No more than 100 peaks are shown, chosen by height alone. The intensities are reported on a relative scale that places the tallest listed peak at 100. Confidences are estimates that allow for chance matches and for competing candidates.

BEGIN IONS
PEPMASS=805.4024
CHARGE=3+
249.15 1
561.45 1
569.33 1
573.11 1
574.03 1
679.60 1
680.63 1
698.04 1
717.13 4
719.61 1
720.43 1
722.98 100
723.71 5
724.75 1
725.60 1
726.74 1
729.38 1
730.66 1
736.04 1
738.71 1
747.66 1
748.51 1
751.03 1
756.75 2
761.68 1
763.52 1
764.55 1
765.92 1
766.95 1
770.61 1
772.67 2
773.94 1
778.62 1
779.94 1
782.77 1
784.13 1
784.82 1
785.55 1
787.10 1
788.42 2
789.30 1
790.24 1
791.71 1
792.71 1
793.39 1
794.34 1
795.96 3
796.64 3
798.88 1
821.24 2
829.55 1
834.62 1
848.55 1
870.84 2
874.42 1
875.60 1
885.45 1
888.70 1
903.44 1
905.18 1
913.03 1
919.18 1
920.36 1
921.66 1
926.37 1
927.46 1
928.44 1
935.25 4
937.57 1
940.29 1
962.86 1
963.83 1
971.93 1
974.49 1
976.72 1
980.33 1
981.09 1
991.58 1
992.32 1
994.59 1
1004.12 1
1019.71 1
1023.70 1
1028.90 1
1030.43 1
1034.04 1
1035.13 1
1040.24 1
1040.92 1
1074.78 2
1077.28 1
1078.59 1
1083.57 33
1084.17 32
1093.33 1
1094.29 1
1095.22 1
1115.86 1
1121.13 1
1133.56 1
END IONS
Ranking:
1) TFPSLEVEDFQTGDKFTLPSR (90%)
PTMs: none
Monoisotopic mass: 2413.1802 Da
Error: +2.2 ppm
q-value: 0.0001
Peak annotations:
756.75: y13^2+
870.84: y15^2+
935.25: y16^2+
1083.57: y19^2+
722.98: y19^3+
1074.78: y19-H2O^2+

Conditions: The study's record names Bathymodiolus thermophilus and Bathymodiolus azoricus. The enzyme used for digestion was trypsin. Fragment masses are of low resolution, good to about 0.5 m/z.